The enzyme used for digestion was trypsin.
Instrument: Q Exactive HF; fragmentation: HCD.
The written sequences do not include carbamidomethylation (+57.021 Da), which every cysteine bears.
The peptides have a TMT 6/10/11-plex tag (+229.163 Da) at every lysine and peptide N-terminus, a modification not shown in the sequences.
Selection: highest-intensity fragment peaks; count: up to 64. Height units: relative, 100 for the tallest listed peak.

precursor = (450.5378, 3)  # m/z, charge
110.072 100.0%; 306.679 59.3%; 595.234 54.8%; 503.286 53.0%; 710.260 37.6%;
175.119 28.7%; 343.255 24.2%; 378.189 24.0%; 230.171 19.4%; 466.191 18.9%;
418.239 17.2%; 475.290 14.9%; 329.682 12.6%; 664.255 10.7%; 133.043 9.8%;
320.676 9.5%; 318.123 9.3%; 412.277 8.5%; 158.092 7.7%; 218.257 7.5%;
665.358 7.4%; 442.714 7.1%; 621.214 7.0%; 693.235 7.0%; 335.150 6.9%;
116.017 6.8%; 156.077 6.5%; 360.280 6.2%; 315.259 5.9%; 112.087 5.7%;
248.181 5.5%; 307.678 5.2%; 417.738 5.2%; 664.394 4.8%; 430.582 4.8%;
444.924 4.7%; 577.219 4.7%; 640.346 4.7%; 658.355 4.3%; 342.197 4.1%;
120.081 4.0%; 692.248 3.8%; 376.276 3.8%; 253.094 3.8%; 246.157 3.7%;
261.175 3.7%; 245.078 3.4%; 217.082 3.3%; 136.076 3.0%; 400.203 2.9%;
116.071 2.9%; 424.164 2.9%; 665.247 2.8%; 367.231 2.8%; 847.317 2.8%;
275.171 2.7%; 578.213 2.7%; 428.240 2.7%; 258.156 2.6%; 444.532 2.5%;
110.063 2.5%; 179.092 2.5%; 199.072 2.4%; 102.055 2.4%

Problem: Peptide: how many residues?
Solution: 8 residues long.

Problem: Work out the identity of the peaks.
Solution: 175.119 (y1) | 335.150 (y2) | 466.191 (y3) | 595.234 (y4) | 710.260 (y5) | 847.317 (y6) | 424.164 (y6^2) | 343.255 (b1) | 503.286 (b2) | 640.346 (b3) | 320.676 (b3^2) | 378.189 (b4^2) | 442.714 (b5^2) | 158.092 (y1-17) | 318.123 (y2-17) | 577.219 (y4-18) | 578.213 (y4-17) | 692.248 (y5-18) | 693.235 (y5-17) | 315.259 (a1) | 475.290 (a2) | 444.532 (precursor-18^3) | 217.082 (internal N[Deamidated]E-28) | 245.078 (internal N[Deamidated]E) | 253.094 (internal HN[Deamidated]) | 102.055 (imm(E)) | 110.072 (imm(H)) | 112.087 (imm(R-17)) | 133.043 (imm(C(cam))) | 230.171 (cleaved tag)

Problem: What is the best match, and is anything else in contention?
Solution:
1. LCHN[Deamidated]EMCR [99%]

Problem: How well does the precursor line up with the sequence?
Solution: The calculated m/z comes out at 450.5369, for an error of +2.0 ppm.